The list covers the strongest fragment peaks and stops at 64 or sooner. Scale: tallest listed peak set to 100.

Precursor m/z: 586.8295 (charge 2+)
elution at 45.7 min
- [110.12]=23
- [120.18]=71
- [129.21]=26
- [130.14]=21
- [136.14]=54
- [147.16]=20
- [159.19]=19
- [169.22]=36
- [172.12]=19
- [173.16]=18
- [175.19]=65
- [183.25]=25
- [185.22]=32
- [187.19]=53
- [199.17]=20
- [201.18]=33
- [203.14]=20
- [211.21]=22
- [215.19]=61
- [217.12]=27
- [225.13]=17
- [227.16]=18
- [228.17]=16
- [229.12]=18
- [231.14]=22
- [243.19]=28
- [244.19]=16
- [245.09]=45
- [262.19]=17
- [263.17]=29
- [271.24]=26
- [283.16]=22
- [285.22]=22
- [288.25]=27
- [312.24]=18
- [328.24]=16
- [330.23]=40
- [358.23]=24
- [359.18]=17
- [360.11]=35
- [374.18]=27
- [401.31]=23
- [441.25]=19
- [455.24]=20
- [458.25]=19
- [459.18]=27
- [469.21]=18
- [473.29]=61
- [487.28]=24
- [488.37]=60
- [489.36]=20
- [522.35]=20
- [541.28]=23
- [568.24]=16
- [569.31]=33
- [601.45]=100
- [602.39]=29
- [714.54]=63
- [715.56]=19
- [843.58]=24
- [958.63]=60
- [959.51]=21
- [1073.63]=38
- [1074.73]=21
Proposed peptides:
* VDDEILSILR: very high
Mods: none
Chemical formula: C51H89N13O18
Monoisotopic mass: 1171.6449 Da
Precursor error: -0.3 ppm
Bond coverage: 9 of 9
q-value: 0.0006
Protein match: NADH dehydrogenase [ubiquinone] 1 beta subcomplex subunit 10 (552424, A0A7M7TG19)
Organism: Apis mellifera
Observed mass: 1171.644 Da
Residues the ladder does not order: none
Annotation:
m/z 175.19: y1
m/z 187.19: a2
m/z 215.19: b2
m/z 271.24: y2-NH3
m/z 288.25: y2
m/z 312.24: b3-H2O
m/z 330.23: b3
m/z 401.31: y3
m/z 441.25: b4-H2O
m/z 459.18: b4
m/z 488.37: y4
m/z 489.36: y4 13C
m/z 601.45: y5
m/z 602.39: y5 13C
m/z 714.54: y6
m/z 715.56: y6 13C
m/z 843.58: y7
m/z 958.63: y8
m/z 959.51: y8 13C
m/z 1073.63: y9
m/z 1074.73: y9 13C

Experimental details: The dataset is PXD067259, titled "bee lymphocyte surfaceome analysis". The sample was obtained from Apis mellifera. Sample details: material: hemocytes; extract: cell-surface tryptic shaving peptides. Protease used: trypsin. Spectra from Orbitrap Exploris 240, fragmentation method HCD. Fragment tolerance: 0.5 m/z.